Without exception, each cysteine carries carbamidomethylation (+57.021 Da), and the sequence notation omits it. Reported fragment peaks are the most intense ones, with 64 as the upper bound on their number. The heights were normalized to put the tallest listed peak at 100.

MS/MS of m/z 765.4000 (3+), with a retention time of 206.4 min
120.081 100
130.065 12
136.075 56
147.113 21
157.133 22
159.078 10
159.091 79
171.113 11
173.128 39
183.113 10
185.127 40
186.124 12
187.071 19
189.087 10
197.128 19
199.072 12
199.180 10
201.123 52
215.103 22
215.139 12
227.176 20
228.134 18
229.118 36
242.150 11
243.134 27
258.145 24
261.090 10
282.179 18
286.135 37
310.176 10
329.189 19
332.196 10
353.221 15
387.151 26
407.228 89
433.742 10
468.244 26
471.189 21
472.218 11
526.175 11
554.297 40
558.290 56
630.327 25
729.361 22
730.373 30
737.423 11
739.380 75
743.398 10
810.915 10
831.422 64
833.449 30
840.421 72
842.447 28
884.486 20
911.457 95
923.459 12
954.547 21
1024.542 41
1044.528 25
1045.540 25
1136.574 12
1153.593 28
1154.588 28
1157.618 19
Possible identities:
1. ADVWSLGISLVELATGQFPYK | 99%
Modifications: none; Monoisotopic mass: 2293.1994 Da; Share of listed intensity explained: 64%; Backbone bonds with an ion: 14 of 20; Taxon: Homo sapiens
Peak identities:
120.081 100 immonium F
130.065 12 ?
136.075 56 immonium Y
147.113 21 y1
157.133 22 LA-CO internal
159.078 10 a2
159.091 79 immonium W
171.113 11 LG internal
173.128 39 SL-CO internal
183.113 10 SL-H2O internal
185.127 40 LA internal
186.124 12 ?
187.071 19 b2
189.087 10 ?
197.128 19 ?
199.072 12 ?
199.180 10 ?
201.123 52 SL internal
215.103 22 DV internal
215.139 12 EL-CO internal
227.176 20 ?
228.134 18 ?
229.118 36 VE internal
242.150 11 ?
243.134 27 EL internal
258.145 24 a3
261.090 10 ?
282.179 18 ?
286.135 37 b3
310.176 10 y2
329.189 19 ?
332.196 10 ?
353.221 15 ?
387.151 26 ?
407.228 89 y3
433.742 10 ?
468.244 26 ?
471.189 21 ?
472.218 11 b4
526.175 11 ?
554.297 40 y4
558.290 56 ?
630.327 25 ?
729.361 22 b7
730.373 30 ?
737.423 11 ?
739.380 75 y6
743.398 10 ?
810.915 10 ?
831.422 64 ?
833.449 30 ?
840.421 72 y7
842.447 28 b8
884.486 20 ?
911.457 95 y8
923.459 12 ?
954.547 21 ?
1024.542 41 y9
1044.528 25 ?
1045.540 25 ?
1136.574 12 y10-NH3
1153.593 28 y10
1154.588 28 y10 13C
1157.618 19 ?

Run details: Source species: Homo sapiens. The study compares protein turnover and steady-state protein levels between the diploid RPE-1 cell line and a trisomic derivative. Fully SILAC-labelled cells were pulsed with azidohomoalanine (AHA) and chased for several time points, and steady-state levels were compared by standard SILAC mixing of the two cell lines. The sample: material: cells. Proteins were proteolysed with trypsin. The fragments were produced by HCD.